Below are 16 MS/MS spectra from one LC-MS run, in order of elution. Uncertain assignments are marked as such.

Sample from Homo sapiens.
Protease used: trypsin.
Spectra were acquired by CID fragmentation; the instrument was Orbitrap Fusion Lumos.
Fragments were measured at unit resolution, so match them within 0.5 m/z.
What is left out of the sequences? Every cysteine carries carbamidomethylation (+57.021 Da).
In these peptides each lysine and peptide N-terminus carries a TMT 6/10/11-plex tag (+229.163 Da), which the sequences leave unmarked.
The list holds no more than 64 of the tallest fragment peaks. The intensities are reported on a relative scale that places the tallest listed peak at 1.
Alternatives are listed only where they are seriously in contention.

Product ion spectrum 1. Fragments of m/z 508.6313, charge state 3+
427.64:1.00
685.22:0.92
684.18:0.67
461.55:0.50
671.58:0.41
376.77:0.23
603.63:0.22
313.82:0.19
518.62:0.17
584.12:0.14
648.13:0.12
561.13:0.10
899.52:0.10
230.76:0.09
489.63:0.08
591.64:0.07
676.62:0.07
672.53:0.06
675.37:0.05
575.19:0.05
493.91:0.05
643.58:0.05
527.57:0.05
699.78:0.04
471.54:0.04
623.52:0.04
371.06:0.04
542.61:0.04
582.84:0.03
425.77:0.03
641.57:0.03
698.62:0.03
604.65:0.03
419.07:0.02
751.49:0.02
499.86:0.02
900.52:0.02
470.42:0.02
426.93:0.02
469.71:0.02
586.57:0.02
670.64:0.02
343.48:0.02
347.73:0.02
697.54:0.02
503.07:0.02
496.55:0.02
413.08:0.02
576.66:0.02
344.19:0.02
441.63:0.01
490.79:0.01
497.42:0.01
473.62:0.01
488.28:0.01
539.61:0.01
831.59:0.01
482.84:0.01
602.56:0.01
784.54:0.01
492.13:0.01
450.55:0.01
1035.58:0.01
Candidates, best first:
1. LQAEIDNIK with a sodium ion in place of a proton (+21.982 Da); the site is not settled (confidence 0.90)
Fragment matches: 427.64 (y5++); 461.55 (b6++); 671.58 (b4); 603.63 (y3); 518.62 (b7++ or y7-H2O++); 489.63 (y2); 591.64 (y8++); 672.53 (b4 isotope); 575.19 (b8++); 527.57 (y7++); 371.06 (y4++); 542.61 (b3); 604.65 (y3 isotope); 490.79 (y2 isotope)

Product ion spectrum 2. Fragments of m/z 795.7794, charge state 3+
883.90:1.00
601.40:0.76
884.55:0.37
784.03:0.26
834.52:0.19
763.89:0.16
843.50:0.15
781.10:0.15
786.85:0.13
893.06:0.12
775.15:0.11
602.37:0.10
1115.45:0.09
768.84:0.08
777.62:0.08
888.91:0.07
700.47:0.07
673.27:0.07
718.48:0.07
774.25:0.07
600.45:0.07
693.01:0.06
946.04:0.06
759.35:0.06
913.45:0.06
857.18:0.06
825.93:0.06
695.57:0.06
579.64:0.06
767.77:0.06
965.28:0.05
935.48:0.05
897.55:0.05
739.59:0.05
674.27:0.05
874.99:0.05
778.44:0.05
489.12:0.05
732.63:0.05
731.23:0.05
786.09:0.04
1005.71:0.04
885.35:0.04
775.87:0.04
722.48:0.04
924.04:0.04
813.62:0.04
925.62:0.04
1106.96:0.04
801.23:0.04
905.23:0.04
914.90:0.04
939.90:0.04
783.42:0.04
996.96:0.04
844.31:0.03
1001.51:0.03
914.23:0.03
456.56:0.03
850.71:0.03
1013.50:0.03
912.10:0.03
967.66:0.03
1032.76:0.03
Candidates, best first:
1. LLN[Deamidated]GPGDVETGTSITVPQK (confidence 0.75)
Fragment matches: 883.90 (b16-H2O++); 601.40 (y3); 784.03 (b14-H2O++); 834.52 (b15-H2O++); 843.50 (b15++); 893.06 (b16++); 602.37 (y3 isotope); 700.47 (y4)

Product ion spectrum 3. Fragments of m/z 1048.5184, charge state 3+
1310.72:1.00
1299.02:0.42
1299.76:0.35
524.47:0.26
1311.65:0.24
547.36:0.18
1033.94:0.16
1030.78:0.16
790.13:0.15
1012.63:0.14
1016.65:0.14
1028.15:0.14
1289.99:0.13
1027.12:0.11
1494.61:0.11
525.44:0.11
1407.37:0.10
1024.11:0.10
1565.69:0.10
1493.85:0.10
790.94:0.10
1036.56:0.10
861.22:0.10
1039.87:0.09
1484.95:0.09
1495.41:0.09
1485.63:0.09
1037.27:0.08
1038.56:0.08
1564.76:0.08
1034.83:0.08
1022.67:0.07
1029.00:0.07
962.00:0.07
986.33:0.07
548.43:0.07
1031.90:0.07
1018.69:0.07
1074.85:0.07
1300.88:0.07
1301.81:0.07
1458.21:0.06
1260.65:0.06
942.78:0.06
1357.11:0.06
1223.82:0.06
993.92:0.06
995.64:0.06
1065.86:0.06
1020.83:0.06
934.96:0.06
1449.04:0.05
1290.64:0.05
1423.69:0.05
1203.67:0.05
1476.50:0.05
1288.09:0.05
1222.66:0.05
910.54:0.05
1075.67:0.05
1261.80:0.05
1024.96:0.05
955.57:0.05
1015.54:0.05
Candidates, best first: no confident match

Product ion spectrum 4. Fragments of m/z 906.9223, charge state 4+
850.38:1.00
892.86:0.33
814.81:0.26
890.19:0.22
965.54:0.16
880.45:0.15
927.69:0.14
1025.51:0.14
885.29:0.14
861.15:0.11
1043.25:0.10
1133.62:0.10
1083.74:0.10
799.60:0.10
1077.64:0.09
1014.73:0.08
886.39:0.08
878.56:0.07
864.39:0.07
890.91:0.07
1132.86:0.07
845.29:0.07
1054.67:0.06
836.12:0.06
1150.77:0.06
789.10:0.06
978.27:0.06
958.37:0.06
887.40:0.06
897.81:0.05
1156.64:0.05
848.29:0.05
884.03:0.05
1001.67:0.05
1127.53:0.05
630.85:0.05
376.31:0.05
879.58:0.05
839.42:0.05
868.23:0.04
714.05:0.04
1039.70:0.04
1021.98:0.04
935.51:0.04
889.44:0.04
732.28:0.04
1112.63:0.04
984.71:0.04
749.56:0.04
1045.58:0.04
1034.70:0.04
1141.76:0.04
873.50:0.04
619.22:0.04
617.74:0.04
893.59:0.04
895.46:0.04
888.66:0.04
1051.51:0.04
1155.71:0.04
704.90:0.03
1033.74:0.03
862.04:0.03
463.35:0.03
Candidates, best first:
1. GSDELFSTCVTNGPFIMSSNSASAAN[Deamidated]GNDSK (confidence 0.80)
Fragment matches: 850.38 (a6); 892.86 (y16++); 965.54 (b7); 1043.25 (y19++); 799.60 (b13++); 1014.73 (y18++); 878.56 (b6); 864.39 (y6); 836.12 (y15++); 1150.77 (y21++); 376.31 (y1); 879.58 (b6 isotope); 935.51 (y7); 749.56 (y5); 463.35 (y2)

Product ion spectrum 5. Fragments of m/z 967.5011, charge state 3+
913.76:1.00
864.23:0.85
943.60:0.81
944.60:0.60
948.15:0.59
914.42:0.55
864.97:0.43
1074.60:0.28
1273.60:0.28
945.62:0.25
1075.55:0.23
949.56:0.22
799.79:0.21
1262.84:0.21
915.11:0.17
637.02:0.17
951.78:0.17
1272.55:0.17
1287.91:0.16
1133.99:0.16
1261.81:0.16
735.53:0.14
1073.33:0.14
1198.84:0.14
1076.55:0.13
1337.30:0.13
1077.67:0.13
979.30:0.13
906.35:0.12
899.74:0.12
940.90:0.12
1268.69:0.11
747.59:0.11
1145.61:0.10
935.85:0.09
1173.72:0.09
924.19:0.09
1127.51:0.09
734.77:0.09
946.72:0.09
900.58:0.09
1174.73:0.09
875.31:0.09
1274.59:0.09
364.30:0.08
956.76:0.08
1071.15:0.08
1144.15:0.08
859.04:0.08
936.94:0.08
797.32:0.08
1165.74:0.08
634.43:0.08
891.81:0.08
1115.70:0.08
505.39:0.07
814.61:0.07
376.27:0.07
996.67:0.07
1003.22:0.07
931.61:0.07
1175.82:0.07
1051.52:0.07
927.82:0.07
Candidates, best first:
1. VWAHYEEQ[Deamidated]PVEEVMPVLEEK (confidence 0.60)
2. VWAHYEEQPVEEVMPVLEEK as its M+1 isotope (confidence 0.20)
Deamidation and a 13C precursor both add about 1 Da.
Fragment matches, taking the likeliest candidate: 913.76 (b13++); 864.23 (b12++); 943.60 (y6); 944.60 (y6 isotope); 1074.60 (y7); 1273.60 (b8); 1075.55 (y7 isotope); 799.79 (b11++); 1133.99 (b17++); 735.53 (b10++); 1198.84 (b18++); 747.59 (y4); 1173.72 (y8); 1174.73 (y8 isotope); 1274.59 (b8 isotope); 634.43 (y3); 505.39 (y2); 814.61 (y12++); 376.27 (y1)

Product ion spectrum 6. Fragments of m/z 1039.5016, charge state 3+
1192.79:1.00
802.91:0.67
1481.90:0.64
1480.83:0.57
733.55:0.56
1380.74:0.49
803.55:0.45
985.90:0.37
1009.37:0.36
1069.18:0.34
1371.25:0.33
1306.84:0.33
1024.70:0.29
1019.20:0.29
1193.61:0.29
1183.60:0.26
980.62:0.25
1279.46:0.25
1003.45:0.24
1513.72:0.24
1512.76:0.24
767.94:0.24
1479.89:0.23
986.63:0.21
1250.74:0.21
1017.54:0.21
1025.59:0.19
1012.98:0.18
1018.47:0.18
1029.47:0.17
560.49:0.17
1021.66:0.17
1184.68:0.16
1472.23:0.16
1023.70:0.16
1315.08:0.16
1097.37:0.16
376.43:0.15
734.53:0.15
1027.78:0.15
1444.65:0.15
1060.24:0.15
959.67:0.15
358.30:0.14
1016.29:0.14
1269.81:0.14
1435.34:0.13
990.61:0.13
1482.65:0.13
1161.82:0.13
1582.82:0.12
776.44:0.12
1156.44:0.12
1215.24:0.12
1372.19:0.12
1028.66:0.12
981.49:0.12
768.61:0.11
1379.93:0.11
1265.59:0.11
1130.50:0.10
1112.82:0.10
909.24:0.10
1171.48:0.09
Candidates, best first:
1. QFLDCSTTQSDLSLCEGFSEALK plus a sodium ion in place of a proton (+21.982 Da), site not determined (confidence 0.40)
Fragment matches: 1192.79 (y19++); 802.91 (y12++); 733.55 (b4); 1069.18 (y17++ or b16++); 1371.25 (b22++); 1306.84 (y21++); 980.62 (y7 or b6); 1279.46 (b20++); 1513.72 (b11 isotope); 1512.76 (b11); 560.49 (y3); 376.43 (y1); 734.53 (b4 isotope); 1060.24 (b16-H2O++ or y17-H2O++); 358.30 (b1); 776.44 (y5); 1112.82 (y18++); 1171.48 (b18++)

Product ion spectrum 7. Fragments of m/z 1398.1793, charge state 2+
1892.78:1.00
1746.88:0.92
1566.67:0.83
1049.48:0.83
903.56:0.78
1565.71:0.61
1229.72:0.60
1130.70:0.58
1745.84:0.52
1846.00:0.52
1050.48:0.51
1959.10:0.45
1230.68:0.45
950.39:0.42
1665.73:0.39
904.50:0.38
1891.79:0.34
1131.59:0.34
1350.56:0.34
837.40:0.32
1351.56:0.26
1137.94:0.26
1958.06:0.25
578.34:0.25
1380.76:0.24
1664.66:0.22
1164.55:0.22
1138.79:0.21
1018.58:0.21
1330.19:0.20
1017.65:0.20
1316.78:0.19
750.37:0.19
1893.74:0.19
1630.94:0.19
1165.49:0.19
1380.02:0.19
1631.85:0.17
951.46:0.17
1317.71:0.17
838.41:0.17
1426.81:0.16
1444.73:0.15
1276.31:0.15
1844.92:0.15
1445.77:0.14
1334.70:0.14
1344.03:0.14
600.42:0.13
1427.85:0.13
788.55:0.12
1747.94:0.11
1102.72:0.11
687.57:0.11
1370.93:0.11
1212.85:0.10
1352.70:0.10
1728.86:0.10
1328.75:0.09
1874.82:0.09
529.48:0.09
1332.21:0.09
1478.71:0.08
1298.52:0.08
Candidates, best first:
1. LVSASTDNIVSQWDVLSGDCDQR as its M+1 isotope (confidence 0.99)
Modifications: only the fixed ones | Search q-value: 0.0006
Fragment matches: 1049.48 (y9); 903.56 (b7); 1565.71 (y13); 1229.72 (b10); 1130.70 (b9); 1745.84 (b14); 1050.48 (y9 isotope); 1230.68 (b10 isotope); 950.39 (y8); 904.50 (b7 isotope); 1891.79 (y16); 1131.59 (b9 isotope); 1350.56 (y11); 837.40 (y7); 1351.56 (y11 isotope); 1958.06 (b16); 578.34 (y4); 1664.66 (y14); 1164.55 (y10); 1017.65 (b8); 1316.78 (b11); 750.37 (y6); 1630.94 (b13); 1165.49 (y10 isotope); 1631.85 (b13 isotope); 951.46 (y8 isotope); 1317.71 (b11 isotope); 838.41 (y7 isotope); 1426.81 (b12-H2O); 1444.73 (b12); 1844.92 (b15); 1445.77 (b12 isotope); 600.42 (b4); 1427.85 (b12-H2O isotope); 788.55 (b6); 1102.72 (a9); 687.57 (b5); 1728.86 (b14-NH3); 1874.82 (y16-NH3); 529.48 (b3); 1478.71 (y12)

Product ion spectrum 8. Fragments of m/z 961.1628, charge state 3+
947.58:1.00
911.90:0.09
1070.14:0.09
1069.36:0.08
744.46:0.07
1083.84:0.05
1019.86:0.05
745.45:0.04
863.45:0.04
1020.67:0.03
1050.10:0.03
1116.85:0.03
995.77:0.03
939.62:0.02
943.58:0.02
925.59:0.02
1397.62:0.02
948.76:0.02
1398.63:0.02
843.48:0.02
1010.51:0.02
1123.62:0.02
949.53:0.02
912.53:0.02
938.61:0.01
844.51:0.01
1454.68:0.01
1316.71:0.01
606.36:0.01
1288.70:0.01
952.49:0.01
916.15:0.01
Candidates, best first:
1. SSSYVQGMVTGAPMEGLLVPEETLR as its M+1 isotope (confidence 0.60)
Fragment matches: 744.46 (y6); 1019.86 (b18++); 745.45 (y6 isotope); 863.45 (b6-H2O); 939.62 (y8-NH3); 1397.62 (b12); 1398.63 (b12 isotope)

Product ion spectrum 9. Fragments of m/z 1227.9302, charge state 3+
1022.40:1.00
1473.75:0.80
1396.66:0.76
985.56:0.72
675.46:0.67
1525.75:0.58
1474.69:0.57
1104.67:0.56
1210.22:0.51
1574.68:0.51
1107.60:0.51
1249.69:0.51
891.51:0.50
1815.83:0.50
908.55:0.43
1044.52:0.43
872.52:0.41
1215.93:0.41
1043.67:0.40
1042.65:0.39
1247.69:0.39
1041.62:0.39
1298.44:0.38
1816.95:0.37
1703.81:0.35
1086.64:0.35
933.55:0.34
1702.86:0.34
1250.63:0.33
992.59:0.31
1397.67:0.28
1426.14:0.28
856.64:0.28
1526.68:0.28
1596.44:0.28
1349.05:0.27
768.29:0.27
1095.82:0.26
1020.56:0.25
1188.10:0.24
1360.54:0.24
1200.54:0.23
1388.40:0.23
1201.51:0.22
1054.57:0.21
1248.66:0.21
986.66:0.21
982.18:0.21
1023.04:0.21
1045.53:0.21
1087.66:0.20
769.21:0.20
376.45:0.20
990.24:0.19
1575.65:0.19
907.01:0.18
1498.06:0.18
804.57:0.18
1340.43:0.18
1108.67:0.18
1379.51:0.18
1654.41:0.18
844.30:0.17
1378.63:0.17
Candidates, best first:
1. DDNINALTNCITQLNLLECESESEGQNK as its M+1 isotope (confidence 0.90)
Modifications: only the fixed ones | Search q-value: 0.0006
Fragment matches: 1022.40 (b16++); 1473.75 (b11); 1396.66 (y10); 985.56 (b7); 675.46 (y4); 1525.75 (y11); 1474.69 (b11 isotope); 1104.67 (y17++); 1574.68 (b12); 1107.60 (y8); 891.51 (y6); 1815.83 (b14); 908.55 (b14++); 872.52 (b6); 1298.44 (y20++); 1816.95 (b14 isotope); 1703.81 (b13 isotope); 1086.64 (b8); 933.55 (y14++); 1702.86 (b13); 1397.67 (y10 isotope); 1526.68 (y11 isotope); 1596.44 (b26++); 1349.05 (y21++); 1020.56 (y7); 1360.54 (b10); 1200.54 (b9); 1201.51 (b9 isotope); 986.66 (b7 isotope); 1087.66 (b8 isotope); 376.45 (y1); 990.24 (y15++); 1575.65 (b12 isotope); 1498.06 (y24++); 804.57 (y5); 1108.67 (y8 isotope); 1378.63 (y10-H2O)

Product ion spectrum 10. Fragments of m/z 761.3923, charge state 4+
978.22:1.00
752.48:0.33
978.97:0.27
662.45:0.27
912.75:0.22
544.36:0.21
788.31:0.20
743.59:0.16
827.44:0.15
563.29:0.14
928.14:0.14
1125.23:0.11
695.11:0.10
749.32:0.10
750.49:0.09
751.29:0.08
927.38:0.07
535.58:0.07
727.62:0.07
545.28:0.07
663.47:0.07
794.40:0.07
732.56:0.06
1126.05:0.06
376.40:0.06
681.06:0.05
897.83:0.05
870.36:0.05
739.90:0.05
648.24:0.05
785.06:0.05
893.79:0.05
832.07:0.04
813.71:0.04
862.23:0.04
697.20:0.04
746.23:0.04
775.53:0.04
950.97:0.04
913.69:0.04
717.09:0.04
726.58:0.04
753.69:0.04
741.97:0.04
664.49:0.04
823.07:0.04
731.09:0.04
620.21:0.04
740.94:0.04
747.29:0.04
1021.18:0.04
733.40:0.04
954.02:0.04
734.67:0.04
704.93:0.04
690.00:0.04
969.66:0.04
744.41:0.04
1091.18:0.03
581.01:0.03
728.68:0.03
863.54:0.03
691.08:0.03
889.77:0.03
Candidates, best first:
1. WGDSVLLVDLTHEEMPQSIVEATSR as its M+1 isotope (confidence 0.75)
Fragment matches: 978.22 (b15++); 662.45 (y6); 912.75 (b14++); 544.36 (y10++); 563.29 (y5); 1125.23 (b18-H2O++); 663.47 (y6 isotope); 775.53 (y7)

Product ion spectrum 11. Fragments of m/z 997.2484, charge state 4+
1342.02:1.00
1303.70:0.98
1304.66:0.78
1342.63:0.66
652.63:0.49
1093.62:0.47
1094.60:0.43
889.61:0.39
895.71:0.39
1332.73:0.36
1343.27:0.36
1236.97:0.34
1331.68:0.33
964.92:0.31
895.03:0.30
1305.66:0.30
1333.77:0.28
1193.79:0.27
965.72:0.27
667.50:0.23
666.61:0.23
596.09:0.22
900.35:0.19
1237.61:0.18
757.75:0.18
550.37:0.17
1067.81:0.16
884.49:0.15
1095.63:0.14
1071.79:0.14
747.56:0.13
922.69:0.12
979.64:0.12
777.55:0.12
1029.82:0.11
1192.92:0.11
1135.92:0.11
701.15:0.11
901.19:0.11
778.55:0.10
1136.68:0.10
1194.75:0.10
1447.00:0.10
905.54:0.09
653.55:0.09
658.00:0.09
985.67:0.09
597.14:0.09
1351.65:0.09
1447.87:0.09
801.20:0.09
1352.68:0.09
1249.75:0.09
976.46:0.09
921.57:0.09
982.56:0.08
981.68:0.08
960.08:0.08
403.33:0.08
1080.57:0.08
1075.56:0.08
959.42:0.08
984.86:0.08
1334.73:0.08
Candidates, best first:
1. QM[Oxidation]LESSGDPLPLSDQDVEPVLSAPESLQNLFNNR as its M+1 isotope (confidence 0.80)
Fragment matches: 1342.02 (y24++); 1303.70 (b10); 1304.66 (b10 isotope); 1093.62 (b8); 1236.97 (y22++); 1331.68 (y11); 964.92 (y17++); 666.61 (y11++); 550.37 (y4); 1071.79 (y19++); 747.56 (b4); 777.55 (y6); 1029.82 (b17++); 1135.92 (y20++); 1447.00 (y26++); 905.54 (y7); 921.57 (b6); 403.33 (y3); 1075.56 (b8-H2O)

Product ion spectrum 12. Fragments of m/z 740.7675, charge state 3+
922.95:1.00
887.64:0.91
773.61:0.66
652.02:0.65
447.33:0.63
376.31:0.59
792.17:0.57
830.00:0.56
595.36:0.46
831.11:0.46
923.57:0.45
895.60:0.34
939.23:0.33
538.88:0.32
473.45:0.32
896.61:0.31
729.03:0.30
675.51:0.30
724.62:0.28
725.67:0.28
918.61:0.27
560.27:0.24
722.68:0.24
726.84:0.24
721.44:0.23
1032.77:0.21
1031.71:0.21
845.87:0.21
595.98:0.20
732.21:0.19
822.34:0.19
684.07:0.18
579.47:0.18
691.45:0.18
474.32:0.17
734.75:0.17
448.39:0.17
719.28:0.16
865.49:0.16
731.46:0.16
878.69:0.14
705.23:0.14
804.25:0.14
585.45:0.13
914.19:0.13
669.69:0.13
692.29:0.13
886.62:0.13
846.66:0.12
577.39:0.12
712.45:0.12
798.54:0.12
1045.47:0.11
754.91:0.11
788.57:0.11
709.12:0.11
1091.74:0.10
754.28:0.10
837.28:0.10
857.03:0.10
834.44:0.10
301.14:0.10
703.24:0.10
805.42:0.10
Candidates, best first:
1. APPPELLEIINEDIAK (confidence 0.90)
Modifications: only the fixed ones | Termini: one end was not made by the enzyme
Fragment matches: 922.95 (b15++); 887.64 (b14++); 773.61 (b12++); 652.02 (b10++); 447.33 (y2); 376.31 (y1); 595.36 (b9++); 538.88 (b8++); 675.51 (y4); 918.61 (y6); 721.44 (b5); 1031.71 (y7); 448.39 (y2 isotope); 878.69 (b14-H2O++); 914.19 (b15-H2O++); 709.12 (b11++); 834.44 (b6); 301.14 (b1)

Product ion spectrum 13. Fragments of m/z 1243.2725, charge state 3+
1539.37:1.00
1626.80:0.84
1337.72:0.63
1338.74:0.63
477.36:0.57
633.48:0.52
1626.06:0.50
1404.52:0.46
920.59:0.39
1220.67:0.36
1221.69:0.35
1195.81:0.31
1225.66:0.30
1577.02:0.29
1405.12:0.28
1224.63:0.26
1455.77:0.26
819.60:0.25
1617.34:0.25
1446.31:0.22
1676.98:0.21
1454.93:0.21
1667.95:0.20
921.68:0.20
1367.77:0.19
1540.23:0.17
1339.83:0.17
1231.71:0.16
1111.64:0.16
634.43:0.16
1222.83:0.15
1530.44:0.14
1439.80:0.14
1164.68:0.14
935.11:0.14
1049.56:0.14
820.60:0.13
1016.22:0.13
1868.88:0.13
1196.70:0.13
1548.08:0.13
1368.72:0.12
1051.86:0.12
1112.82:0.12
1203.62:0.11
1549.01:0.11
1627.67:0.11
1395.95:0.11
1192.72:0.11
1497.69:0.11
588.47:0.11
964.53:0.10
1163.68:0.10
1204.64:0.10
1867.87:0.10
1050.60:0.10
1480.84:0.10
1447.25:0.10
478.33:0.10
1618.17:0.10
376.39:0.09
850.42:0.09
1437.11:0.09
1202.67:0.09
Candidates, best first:
1. SGTIFDNFLITNDEAYAEEFGN[Deamidated]ETWGVTK (confidence 0.70)
2. SGTIFDNFLITN[Deamidated]DEAYAEEFGNETWGVTK (confidence 0.10)
The fragments leave the site open.
Fragment matches, taking the likeliest candidate: 1539.37 (b25-H2O++); 1626.80 (y12); 1337.72 (b10); 1338.74 (b10 isotope); 477.36 (y2); 633.48 (y4); 1626.06 (b27++); 1404.52 (b23++); 920.59 (y6); 1221.69 (y9); 1195.81 (y19++); 1577.02 (b26++); 1224.63 (b9); 819.60 (y5); 1617.34 (b27-H2O++); 1446.31 (b24-H2O++); 1676.98 (b28++); 1667.95 (b13 or b28-H2O++); 921.68 (y6 isotope); 1111.64 (b8); 634.43 (y4 isotope); 1222.83 (y9 isotope); 1439.80 (y23++); 1164.68 (y8); 1049.56 (y7); 820.60 (y5 isotope); 1016.22 (b16++); 1868.88 (b15 isotope); 1368.72 (y10); 1051.86 (b17++); 1112.82 (b8 isotope); 1203.62 (y9-H2O); 1627.67 (y12 isotope); 1497.69 (y11); 588.47 (b4); 964.53 (b7); 1867.87 (b15); 1050.60 (y7 isotope); 1480.84 (y11-NH3); 478.33 (y2 isotope); 376.39 (y1); 850.42 (b6)

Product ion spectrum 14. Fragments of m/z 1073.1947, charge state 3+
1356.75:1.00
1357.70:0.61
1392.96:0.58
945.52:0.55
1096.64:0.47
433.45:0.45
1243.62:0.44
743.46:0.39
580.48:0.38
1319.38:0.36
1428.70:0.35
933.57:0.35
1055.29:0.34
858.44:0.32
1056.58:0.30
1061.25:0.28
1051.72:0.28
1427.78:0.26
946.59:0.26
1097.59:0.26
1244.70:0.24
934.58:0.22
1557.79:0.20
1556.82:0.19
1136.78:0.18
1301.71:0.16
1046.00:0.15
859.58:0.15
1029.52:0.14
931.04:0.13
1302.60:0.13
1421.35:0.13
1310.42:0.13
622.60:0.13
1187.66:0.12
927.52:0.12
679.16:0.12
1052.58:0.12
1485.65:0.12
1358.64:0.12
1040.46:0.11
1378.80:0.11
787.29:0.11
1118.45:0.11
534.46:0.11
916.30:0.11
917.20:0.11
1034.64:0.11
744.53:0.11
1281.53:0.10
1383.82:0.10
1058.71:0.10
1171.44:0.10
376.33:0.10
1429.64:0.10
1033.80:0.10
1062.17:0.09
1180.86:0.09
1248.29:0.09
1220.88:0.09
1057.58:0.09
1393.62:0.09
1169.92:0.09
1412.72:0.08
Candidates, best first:
1. FIDNTLYFIAEDDENLESDYFGK as its M+1 isotope (confidence 0.98)
Modifications: only the fixed ones | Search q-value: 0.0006
Fragment matches: 1356.75 (b9); 1357.70 (b9 isotope); 1392.96 (b21++); 945.52 (y6); 1096.64 (b7); 433.45 (y2); 1243.62 (b8); 743.46 (y4); 580.48 (y3); 1319.38 (b20++); 933.57 (b6); 858.44 (y5); 1056.58 (y7-H2O); 1061.25 (y16++); 1427.78 (b10); 946.59 (y6 isotope); 1097.59 (b7 isotope); 1244.70 (b8 isotope); 934.58 (b6 isotope); 1557.79 (b11 isotope); 1556.82 (b11); 1136.78 (b17++); 1301.71 (y9); 859.58 (y5 isotope); 931.04 (y14++); 1302.60 (y9 isotope); 1421.35 (b22++); 1187.66 (y8); 927.52 (y6-H2O); 744.53 (y4 isotope); 1383.82 (b21-H2O++); 376.33 (y1)

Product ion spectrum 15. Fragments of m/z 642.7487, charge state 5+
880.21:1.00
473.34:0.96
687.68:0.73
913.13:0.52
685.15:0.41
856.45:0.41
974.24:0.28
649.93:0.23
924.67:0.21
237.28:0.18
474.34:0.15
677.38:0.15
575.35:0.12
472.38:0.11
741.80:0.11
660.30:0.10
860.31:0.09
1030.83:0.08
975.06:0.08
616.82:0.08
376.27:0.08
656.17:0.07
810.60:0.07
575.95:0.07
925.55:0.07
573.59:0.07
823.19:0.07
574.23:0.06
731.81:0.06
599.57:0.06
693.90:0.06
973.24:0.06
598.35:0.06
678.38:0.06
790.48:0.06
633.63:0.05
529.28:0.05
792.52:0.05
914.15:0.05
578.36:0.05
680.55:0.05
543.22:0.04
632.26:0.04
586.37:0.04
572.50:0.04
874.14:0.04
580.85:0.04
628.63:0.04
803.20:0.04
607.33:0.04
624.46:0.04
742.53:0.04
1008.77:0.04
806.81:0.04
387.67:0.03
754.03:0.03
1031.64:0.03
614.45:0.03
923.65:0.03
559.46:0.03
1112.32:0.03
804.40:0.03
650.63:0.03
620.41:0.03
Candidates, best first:
1. VQYTAYEEGVHLVEVLYDEVAVPK as its M+1 isotope (confidence 0.99)
Modifications: only the fixed ones | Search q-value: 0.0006
Fragment matches: 473.34 (y2); 974.24 (b15++); 924.67 (b14++); 237.28 (y2++); 474.34 (y2 isotope); 575.35 (y8++); 660.30 (y16-H2O+++); 860.31 (b13++); 1030.83 (b16++); 376.27 (y1); 810.60 (b12++); 792.52 (b5); 572.50 (y3); 742.53 (y5); 1112.32 (b17++); 620.41 (b3)

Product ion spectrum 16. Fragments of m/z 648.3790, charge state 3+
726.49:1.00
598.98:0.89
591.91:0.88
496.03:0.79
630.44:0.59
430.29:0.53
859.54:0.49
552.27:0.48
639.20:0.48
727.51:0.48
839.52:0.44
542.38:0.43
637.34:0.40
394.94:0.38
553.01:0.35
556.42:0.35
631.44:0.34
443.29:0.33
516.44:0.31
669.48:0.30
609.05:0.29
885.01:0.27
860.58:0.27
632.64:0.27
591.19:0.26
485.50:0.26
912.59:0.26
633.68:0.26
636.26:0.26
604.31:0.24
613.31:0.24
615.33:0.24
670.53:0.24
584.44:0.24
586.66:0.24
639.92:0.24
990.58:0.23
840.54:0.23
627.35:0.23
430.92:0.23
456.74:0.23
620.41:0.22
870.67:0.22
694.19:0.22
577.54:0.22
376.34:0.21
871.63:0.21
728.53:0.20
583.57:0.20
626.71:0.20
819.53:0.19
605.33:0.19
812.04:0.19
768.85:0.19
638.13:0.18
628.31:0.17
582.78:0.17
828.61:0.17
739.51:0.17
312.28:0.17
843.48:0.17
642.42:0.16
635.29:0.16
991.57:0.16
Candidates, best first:
1. LSSSLAAMLIGILHMR as its M+1 isotope (confidence 0.99)
Modifications: only the fixed ones | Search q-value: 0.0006
Fragment matches: 726.49 (y6); 496.03 (b8++); 430.29 (b2); 859.54 (b7); 552.27 (b9++); 727.51 (y6 isotope); 839.52 (y7); 542.38 (y9++); 637.34 (b11++); 556.42 (y4); 443.29 (y3); 669.48 (y5); 609.05 (b10++); 860.58 (b7 isotope); 990.58 (b8); 840.54 (y7 isotope); 694.19 (b12++); 642.42 (prec-H2O+++); 991.57 (b8 isotope)